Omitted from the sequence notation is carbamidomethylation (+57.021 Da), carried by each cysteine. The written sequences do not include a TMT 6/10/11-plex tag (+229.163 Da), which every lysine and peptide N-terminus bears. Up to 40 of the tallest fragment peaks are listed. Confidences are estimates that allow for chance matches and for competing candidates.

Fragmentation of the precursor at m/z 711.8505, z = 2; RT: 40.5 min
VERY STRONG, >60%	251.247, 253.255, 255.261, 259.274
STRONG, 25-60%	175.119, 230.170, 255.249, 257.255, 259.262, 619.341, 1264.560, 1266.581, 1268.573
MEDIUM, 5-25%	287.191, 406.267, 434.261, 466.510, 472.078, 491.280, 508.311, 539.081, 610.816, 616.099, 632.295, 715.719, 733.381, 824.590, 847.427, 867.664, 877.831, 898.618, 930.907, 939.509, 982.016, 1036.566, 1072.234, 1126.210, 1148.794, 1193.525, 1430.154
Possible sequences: {"GFGQNNNSAER": "firm"}
Mods: only the fixed ones | Chemical formula: C55[13C]4H92N19[15N]O21 | Theoretical neutral mass: 1421.6850 Da | Precursor mass error: +1.0 ppm | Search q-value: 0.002 | Species: Mytilus galloprovincialis
Matched peaks:
y1	175.119
b1	287.191
b2	434.261
b3	491.280
b4	619.341
b5	733.381
b6	847.427
a2	406.267
tag ion	230.170

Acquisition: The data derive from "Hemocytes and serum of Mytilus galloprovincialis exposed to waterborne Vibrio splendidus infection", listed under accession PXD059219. Material from Mytilus galloprovincialis was analysed. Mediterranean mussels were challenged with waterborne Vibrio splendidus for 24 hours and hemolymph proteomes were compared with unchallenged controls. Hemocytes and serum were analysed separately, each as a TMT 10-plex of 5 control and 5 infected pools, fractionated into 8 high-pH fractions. Sample conditions: run type: fraction series; material: hemocytes; tmt mix: 5 control and 5 Vibrio splendidus infected pools; fraction: high pH fraction 3. For digestion, trypsin was used. Which instrument? LTQ Orbitrap Elite.